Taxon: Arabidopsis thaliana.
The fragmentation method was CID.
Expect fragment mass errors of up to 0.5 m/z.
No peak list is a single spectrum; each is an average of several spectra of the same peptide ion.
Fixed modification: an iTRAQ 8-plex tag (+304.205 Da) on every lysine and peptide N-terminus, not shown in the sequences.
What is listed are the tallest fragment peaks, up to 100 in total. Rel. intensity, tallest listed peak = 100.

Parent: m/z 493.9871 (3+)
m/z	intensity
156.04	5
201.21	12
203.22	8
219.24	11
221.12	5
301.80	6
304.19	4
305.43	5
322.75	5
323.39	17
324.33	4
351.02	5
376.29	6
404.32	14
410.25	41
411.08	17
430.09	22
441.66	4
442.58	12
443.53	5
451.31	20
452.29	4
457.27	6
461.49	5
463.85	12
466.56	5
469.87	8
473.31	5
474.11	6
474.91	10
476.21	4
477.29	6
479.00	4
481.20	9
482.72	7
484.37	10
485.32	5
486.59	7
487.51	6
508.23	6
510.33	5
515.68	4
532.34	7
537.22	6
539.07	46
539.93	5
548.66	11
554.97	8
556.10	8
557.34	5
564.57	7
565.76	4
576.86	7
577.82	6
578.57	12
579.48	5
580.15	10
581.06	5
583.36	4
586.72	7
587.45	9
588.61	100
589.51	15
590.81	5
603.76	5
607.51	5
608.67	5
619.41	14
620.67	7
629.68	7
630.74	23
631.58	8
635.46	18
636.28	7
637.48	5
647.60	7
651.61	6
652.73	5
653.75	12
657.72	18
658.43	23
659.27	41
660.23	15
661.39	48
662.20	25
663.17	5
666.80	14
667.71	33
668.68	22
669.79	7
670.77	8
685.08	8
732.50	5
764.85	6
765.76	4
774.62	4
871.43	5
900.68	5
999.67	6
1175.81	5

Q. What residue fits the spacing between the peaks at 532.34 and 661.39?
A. The step is 129.05; glutamate (E) has residue mass 129.04 and matches it.

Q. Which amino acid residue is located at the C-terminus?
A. Arginine [R].

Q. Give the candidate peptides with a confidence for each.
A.
1. VGAEIVKR - 99%

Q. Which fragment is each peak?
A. {"376.29": "a1", "404.32": "b1", "410.25": "y4 2+", "474.91": "y5 2+", "510.33": "y6 2+", "532.34": "b3", "539.07": "y7 2+", "607.51": "y2", "653.75": "b7 2+", "661.39": "b4", "662.20": "b4 isotope"}

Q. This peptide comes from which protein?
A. Chaperonin 60 subunit beta 2, chloroplastic (CPN60B2, Q9LJE4), residues 490 to 497.